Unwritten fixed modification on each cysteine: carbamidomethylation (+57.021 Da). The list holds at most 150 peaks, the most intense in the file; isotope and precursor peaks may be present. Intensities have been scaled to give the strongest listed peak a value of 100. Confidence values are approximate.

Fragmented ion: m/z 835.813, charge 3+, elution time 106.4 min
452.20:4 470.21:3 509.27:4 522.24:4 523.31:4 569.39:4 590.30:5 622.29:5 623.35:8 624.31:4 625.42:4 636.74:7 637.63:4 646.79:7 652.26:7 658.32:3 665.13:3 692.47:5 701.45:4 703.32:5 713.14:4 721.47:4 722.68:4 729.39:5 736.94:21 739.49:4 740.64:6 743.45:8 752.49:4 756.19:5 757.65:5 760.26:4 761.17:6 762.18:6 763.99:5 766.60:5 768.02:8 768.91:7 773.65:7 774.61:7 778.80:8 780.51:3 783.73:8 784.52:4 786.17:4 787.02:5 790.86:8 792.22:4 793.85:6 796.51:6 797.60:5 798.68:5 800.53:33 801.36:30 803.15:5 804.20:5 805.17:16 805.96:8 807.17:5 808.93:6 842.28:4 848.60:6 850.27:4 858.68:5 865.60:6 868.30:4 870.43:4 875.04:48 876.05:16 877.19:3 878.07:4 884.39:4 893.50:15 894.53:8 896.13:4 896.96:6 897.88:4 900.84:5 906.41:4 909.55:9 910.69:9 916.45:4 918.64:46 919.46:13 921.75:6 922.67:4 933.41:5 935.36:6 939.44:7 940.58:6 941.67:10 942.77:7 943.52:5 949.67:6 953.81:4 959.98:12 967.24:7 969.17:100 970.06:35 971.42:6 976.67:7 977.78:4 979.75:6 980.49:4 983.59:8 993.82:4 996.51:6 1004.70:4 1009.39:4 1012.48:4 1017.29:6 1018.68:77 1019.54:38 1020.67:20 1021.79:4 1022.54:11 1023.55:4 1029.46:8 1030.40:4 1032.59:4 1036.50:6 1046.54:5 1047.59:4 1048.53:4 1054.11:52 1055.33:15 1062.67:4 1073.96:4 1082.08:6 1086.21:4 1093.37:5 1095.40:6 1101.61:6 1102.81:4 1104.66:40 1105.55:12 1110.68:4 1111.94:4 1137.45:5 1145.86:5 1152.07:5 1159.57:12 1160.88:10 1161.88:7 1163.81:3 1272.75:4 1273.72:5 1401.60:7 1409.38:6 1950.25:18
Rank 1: ALLTAVTSPHIEIHEGTILQTVR(+6)
Estimated confidence: 99%
Chemical formula: C105[13C]6H187N31O34 | Calculated monoisotopic mass: 2504.4058 Da | Share of listed intensity explained: 36% | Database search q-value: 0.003 | Protein: Brefeldin A-inhibited guanine nucleotide-exchange protein 2 (ARFGEF2, Q9Y6D5) | Residues: 142-164 | Species: Homo sapiens | Observed mass: 2504.417 Da
Peak identities: 509.27 y4, 622.29 y5, 893.50 y8, 1022.54 y9, 1159.57 y10, 1272.75 y11, 875.04 y15(2+), 918.64 y16(2+), 969.17 y17(2+), 1018.68 y18(2+), 1054.11 y19(2+), 1160.88 y21(2+), 470.21 b5, 569.39 b6, 909.55 y16-18(2+), 959.98 y17-18(2+), 736.94 y20(3+) or b21-18(3+), 1104.66 y20(2+) or b11, 894.53 y8 iso1, 1023.55 y9 iso1

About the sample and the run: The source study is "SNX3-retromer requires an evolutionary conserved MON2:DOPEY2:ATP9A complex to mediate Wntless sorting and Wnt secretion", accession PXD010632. Derived from Homo sapiens. Experimental condition: strain: RPE-1; material: cell lysate; extract: GFP nanotrap immunoprecipitation; silac channels: GFP (light), GFP-SNX3 (medium), GFP-SNX12 (heavy). The protein sample was treated with trypsin for digestion. Peptides were fragmented with CID and the spectra were recorded on LTQ Orbitrap Velos. Expect fragment mass errors of up to 0.5 m/z.